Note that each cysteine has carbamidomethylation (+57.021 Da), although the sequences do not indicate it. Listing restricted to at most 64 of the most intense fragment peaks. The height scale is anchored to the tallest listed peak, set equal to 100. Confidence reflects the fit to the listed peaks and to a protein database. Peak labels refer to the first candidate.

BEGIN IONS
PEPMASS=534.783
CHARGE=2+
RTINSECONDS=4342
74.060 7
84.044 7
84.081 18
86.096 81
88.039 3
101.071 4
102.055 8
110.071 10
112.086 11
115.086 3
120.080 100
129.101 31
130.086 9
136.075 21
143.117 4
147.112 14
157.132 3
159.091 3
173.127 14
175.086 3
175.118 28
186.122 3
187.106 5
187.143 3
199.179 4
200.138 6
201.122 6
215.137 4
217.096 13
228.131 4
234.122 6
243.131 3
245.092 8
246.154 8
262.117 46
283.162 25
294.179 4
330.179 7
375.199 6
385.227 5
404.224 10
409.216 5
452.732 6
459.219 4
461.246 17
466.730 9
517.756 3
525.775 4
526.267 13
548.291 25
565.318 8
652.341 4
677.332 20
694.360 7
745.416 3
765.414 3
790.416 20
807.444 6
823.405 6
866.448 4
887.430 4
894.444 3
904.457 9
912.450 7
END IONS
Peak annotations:
- y1+ +R, 175.118
- y2+ +A, 246.154
- y4+ +YR, 565.318
- y4++, 283.162
- y5+ +E, 694.360
- y6+ +L, 807.444
- y6++, 404.224
- y7++ +N, 461.246
- b2+ +FN, 262.117
- b3+ +L, 375.199
- b6+ +EYR, 823.405
- b7+ +A, 894.444
- y3-NH3+, 385.227
- y4-NH3+, 548.291
- y5-NH3+, 677.332
- y6-NH3+, 790.416
- y7-NH3+, 904.457
- y7-NH3++, 452.732
- b2-NH3+, 245.092
- a2+, 234.122
- a7+, 866.448
- parent-H2O++, 525.775
- parent-NH3++, 526.267
- NL-CO internal, 200.138
- LE-CO internal, 215.137
- NL internal, 228.131
- LE internal, 243.131
- imm E-H2O, 84.044
- imm L/I, 86.096
- imm E, 102.055
- imm R-NH3, 112.086
- imm F, 120.080
- imm Y, 136.075
Suggested sequence: FNLEYRAR
Confidence: 0.99
Theoretical neutral mass: 1067.5512 Da; Share of listed intensity explained: 71%; Backbone bonds with an ion: 6 of 7; Neutral mass: 1067.551 Da; Order taken from the database: Y5-R6

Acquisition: Enzymatic digestion was performed using trypsin. How were the spectra acquired? On Q Exactive Plus, using HCD.